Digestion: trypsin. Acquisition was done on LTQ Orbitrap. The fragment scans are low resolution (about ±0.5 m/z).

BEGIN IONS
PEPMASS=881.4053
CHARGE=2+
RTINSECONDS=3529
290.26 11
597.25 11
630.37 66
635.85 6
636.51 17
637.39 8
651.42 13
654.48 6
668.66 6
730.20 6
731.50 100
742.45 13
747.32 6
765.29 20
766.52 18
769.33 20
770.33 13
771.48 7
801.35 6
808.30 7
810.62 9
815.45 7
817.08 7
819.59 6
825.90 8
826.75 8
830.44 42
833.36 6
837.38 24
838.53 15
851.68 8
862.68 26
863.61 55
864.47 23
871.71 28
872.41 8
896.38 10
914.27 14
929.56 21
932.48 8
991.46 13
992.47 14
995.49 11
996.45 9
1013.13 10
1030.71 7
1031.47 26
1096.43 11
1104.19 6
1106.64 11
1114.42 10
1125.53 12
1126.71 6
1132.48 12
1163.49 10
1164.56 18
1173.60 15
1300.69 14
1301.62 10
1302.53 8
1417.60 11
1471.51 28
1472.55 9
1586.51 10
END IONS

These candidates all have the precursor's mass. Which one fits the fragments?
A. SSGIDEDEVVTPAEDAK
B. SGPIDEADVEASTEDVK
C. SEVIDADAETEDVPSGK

Candidate A. Matched b and y fragment ions: 13 for A, 2 for B and 5 for C.

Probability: 99%
Marked peaks: 630.37 (y6) | 731.50 (y7) | 815.45 (b8-H2O) | 830.44 (y8) | 833.36 (b8) | 872.41 (precursor-H2O^2+) | 929.56 (y9) | 932.48 (b9) | 1031.47 (b10) | 1132.48 (b11) | 1173.60 (y11) | 1300.69 (b13) | 1301.62 (b13 isotope) | 1417.60 (y13)